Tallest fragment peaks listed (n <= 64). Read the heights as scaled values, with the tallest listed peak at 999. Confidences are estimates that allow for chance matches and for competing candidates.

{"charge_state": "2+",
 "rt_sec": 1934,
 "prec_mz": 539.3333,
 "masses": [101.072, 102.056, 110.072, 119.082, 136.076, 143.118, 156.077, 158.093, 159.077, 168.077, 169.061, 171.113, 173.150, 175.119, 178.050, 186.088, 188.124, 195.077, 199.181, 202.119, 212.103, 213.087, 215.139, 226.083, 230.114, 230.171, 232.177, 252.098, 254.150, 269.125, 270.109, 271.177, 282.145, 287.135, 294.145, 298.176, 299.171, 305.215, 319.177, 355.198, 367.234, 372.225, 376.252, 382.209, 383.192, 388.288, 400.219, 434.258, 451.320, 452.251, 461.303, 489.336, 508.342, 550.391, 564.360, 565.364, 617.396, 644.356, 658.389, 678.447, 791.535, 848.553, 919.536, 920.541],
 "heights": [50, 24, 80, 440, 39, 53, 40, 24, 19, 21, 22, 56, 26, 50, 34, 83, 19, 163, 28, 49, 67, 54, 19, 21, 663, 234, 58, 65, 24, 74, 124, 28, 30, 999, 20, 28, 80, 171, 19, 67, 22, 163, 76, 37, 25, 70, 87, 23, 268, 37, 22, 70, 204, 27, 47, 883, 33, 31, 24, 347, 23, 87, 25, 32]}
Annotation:
- 451.320: y1 +K[TMTpro]
- 508.342: y2 +G
- 565.364: y3 +G
- 678.447: y4 +I
- 791.535: y5 +L
- 848.553: y6 +G
- 230.114: b2 +TQ
- 287.135: b3 +G
- 400.219: b4 +L
- 212.103: b2-H2O
- 213.087: b2-NH3
- 269.125: b3-H2O
- 270.109: b3-NH3
- 382.209: b4-H2O
- 383.192: b4-NH3
- 202.119: a2
- 372.225: a4
- 143.118: internal GL-CO
- 158.093: internal QG-CO
- 171.113: internal GL
- 186.088: internal QG
- 299.171: internal QGL
- 101.072: immonium Q
- 305.215: whole tag
Call: TQGLIGGK[TMTpro] - secure
Elemental formula: C41[13C]7H85N11[15N]2O14 | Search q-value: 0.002

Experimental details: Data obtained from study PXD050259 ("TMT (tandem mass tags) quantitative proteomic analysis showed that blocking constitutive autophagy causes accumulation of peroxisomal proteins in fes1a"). The biological source of the sample is Arabidopsis thaliana. The study asks how autophagy contributes to acquired thermotolerance in Arabidopsis lacking the HSP70 co-chaperone FES1a. atg7 and atg7 fes1a seedlings were heat-acclimated, exposed to lethal heat stress and allowed to recover for 24 h, with unstressed seedlings as controls, in three biological replicates. Proteomes were compared by TMT quantitative proteomics. The protease used was trypsin. The spectra come from Q Exactive HF, and fragmentation was by HCD.